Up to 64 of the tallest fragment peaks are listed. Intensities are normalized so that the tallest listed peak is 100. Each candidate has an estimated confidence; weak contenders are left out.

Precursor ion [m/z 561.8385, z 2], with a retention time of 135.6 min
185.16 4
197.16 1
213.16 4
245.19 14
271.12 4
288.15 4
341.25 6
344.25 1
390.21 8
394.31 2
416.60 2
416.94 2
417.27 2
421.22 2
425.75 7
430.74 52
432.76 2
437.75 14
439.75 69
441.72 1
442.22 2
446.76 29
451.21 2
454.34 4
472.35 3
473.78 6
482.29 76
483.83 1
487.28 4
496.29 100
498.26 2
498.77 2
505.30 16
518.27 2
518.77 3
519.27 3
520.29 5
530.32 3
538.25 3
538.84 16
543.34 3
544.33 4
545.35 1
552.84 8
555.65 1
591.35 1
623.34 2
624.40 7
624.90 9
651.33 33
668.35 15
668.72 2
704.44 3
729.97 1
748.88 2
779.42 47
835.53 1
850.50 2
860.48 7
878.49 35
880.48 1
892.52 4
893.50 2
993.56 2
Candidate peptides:
  MRYSLKVLL | 99%
Mods: none | Molecular formula: C52H91N13O12S | Precursor error: -0.6 ppm | Intensity explained: 62% | Cleavages seen: 7 of 8 | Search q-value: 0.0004 | Protein match: Carnitine O-palmitoyltransferase 1, liver isoform (CPT1A, P50416) | Residues: 122-130 | Organism: Homo sapiens | Observed mass: 1121.662 Da | Order taken from the database: M1-R2
Annotation: [(245.19, "y2"), (344.25, "y3"), (472.35, "y4"), (835.53, "y7"), (288.15, "b2"), (451.21, "b3"), (538.25, "b4"), (651.33, "b5"), (779.42, "b6"), (390.21, "b6(2+)"), (878.49, "b7"), (439.75, "b7(2+)"), (496.29, "b8(2+)"), (454.34, "y4-H2O"), (271.12, "b2-NH3"), (860.48, "b7-H2O"), (430.74, "b7-H2O(2+)"), (487.28, "b8-H2O(2+)"), (850.50, "a7"), (552.84, "parent-H2O(2+)"), (213.16, "int(VL)"), (341.25, "int(LKV)"), (520.29, "int(RYSL)")]

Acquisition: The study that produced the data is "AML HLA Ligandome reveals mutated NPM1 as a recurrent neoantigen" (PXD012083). Organism of origin: Homo sapiens. Sample details: material: peripheral blood mononuclear cells; clinical group: acute myeloid leukemia; extract: HLA-bound peptides (immunoprecipitation). Digestion protocol: none (no protease). Fragmentation mode: CID.